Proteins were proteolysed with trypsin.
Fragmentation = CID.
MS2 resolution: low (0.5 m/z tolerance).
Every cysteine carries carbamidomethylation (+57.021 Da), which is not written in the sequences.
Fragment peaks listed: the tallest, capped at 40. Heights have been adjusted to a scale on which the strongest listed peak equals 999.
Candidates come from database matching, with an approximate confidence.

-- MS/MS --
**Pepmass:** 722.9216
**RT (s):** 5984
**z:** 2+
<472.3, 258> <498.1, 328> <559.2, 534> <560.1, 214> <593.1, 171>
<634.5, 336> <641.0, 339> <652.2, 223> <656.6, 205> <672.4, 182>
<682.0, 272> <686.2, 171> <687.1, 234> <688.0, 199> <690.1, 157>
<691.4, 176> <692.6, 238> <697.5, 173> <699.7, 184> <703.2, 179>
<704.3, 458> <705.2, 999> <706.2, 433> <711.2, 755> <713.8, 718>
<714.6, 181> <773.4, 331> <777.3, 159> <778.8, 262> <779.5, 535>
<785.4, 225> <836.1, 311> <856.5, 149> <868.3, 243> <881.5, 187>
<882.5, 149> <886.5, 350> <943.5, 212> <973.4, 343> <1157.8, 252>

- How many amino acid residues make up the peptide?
  Residue count: 14.

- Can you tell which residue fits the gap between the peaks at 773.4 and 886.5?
  The distance between the peaks is 113.1, which fits the residue mass of leucine or isoleucine (L/I), 113.1.

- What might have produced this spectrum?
  SDVSLSALLSALLR 0.99

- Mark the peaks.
  472.3 y4, 559.2 y5, 560.1 y5 M+1, 672.4 y6, 713.8 precursor-H2O++, 773.4 b8, 785.4 y7, 856.5 y8, 868.3 b9-H2O, 886.5 b9, 943.5 y9, 973.4 b10, 1157.8 b12